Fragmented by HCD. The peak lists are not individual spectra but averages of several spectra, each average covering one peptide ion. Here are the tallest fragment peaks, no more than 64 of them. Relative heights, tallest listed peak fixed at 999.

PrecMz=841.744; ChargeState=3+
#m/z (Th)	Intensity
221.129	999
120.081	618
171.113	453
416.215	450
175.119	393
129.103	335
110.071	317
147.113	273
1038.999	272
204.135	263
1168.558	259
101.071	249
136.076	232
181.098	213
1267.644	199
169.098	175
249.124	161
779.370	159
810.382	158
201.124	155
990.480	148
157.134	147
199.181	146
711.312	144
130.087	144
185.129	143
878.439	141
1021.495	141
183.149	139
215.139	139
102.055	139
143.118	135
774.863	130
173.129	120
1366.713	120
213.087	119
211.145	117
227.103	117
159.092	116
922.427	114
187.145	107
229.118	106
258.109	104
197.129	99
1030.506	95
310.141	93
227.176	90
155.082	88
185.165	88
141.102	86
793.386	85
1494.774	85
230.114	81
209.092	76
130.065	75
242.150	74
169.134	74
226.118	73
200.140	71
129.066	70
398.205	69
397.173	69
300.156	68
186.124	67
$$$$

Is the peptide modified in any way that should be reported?
Yes. Modification entry: a sodium ion in place of a proton on E15.

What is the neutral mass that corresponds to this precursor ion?
2522.210 Da, the result of (m/z minus 1.00728) times 3.

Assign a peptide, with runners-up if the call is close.
* TFPTPPDSWQVVFVEQNLPDGK plus a sodium ion in place of a proton (+21.982 Da), site not determined (99%)

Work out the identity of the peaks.
101.07 Imm-Q | 120.08 Imm-F | 129.10 y1-H2O | 130.09 y1-NH3 | 147.11 y1 | 159.09 Imm-W | 183.15 int. LP-CO | 186.12 y2-H2O | 204.14 y2 | 211.15 int. LP | 213.09 int. PD | 221.13 a2 | 249.12 b2 | 310.14 int. PPD | 397.17 int. PPDS | 398.21 y4-H2O | 416.22 y4 | 711.31 int. PPDSWQ | 922.43 y8 | 990.48 y17++ | 1021.50 y9 | 1039.00 y18++ | 1168.56 y10 | 1267.64 y11 | 1366.71 y12

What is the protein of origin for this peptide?
Bifunctional polyhydroxybutyrate synthase / ABC transporter periplasmic binding protein (ydcS, P76108), residues 155 to 176.

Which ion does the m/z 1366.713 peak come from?
The m/z 1366.713 peak is y12, meaning the last 12 residues (VVFVEQNLPDGK), charge 1+.

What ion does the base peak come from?
That peak, m/z 221.129, is a2: the first 2 residues (TF), charge 1+, minus CO.